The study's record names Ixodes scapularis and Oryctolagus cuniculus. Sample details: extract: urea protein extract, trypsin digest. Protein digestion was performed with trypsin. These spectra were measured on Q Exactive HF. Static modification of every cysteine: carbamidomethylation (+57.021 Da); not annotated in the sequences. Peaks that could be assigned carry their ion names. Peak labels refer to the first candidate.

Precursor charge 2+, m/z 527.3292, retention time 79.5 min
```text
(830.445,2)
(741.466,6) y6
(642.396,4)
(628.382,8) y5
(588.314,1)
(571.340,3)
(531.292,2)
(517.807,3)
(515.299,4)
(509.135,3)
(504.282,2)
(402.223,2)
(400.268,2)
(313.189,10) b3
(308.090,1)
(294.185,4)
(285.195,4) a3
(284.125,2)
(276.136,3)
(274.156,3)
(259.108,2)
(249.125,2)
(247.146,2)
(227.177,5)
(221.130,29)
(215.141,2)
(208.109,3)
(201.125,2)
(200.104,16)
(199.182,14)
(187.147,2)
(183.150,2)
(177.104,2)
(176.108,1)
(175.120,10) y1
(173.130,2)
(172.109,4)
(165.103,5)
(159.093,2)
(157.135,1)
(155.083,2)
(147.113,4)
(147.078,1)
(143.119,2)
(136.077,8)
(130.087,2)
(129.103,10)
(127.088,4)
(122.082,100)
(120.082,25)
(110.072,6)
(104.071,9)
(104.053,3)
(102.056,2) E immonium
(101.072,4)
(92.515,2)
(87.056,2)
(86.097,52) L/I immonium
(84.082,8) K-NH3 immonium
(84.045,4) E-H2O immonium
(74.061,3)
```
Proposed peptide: SKPLKEVPR 90%
PTMs: none; Formula: C47H84N14O13; Backbone bonds with an ion: 3 of 8; Protein's organism: Ixodes scapularis; Residues whose order the peaks leave open: S1-P3, K5-P8